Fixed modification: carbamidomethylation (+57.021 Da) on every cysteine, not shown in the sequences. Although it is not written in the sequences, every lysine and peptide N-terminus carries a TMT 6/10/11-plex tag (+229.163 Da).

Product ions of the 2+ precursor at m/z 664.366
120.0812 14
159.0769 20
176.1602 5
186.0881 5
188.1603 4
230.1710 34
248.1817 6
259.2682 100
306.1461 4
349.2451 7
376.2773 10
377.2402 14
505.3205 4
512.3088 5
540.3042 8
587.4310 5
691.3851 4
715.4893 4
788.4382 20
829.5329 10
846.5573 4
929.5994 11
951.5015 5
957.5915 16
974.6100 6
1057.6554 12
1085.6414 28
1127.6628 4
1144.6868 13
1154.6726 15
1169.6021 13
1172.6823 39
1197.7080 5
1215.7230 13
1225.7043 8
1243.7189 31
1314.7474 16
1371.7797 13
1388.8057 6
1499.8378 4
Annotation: 376.2773: y(1) +K | 505.3205: y(2) +E | 691.3851: y(4) +GE | 788.4382: y(5) +P | 951.5015: y(6) +Y | 377.2402: b(1) +F | 540.3042: b(2) +Y | 349.2451: a(1) | 512.3088: a(2) | 120.0812: F immonium | 230.1710: intact tag
Proposed peptide: FYPGEEK
Probability: 0.99
Runners-up: none found
Elemental formula: C57[13C]8H96N10[15N]2O17
Calculated mass: 1326.7225 Da
Protein: Phosphoglycerate kinase (pgk, P40924)
Residues: 119-125
Protein's organism: Bacillus subtilis
Observed mass: 1326.717 Da
Order not fixed by the main ion series: G4-E5

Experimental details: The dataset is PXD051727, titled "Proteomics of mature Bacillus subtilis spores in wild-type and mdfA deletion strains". The biological material was derived from Bacillus subtilis PY79. The digestion used trypsin. Run on Orbitrap Fusion.